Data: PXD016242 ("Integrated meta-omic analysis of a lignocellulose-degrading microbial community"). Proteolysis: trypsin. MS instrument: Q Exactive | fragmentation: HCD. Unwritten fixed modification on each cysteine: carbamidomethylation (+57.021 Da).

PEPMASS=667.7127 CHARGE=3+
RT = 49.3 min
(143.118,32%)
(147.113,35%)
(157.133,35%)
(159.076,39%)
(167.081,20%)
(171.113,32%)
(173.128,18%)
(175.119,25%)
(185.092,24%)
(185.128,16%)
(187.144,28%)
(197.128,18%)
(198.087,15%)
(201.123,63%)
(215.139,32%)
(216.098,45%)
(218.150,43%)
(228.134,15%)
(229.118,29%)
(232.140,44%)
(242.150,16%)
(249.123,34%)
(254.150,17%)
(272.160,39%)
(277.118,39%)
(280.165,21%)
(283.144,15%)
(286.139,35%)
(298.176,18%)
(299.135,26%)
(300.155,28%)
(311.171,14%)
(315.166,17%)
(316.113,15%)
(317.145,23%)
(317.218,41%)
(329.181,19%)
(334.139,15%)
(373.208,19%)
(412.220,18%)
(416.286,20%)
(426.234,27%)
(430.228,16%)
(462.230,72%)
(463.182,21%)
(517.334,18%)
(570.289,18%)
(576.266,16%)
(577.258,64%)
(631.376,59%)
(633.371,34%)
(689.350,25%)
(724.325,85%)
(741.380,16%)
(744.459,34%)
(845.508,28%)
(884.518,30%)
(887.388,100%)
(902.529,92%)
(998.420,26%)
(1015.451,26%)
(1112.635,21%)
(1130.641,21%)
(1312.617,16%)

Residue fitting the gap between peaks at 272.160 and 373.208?
The spacing of 101.048 matches threonine (T), whose residue mass is 101.048.

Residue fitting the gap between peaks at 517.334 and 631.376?
The gap amounts to 114.042; the matching residue is asparagine (N) at residue mass 114.043.

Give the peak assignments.
147.113 -> y1 +K, 218.150 -> y2 +A, 317.218 -> y3 +V, 416.286 -> y4 +V, 517.334 -> y5 +T, 631.376 -> y6 +N, 744.459 -> y7 +L, 845.508 -> y8 +T, 902.529 -> y9 +G, 1130.641 -> y11 +DL, 159.076 -> b2 +SA, 272.160 -> b3 +I, 373.208 -> b4 +T, 201.123 -> y2-NH3, 884.518 -> y9-H2O, 1112.635 -> y11-H2O, 254.150 -> b3-H2O, 570.289 -> b6-H2O, 741.380 -> b8-NH3, 286.139 -> internal GID, 299.135 -> internal TNT-H2O, 311.171 -> internal ITN-H2O, 315.166 -> internal NTV, 317.145 -> internal TNT, 329.181 -> internal ITN, 430.228 -> internal ITNT

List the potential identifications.
SAITNTLGIDLGTLNTVVAK
Assignment confidence: very strong, 99%
Other possibilities: n/a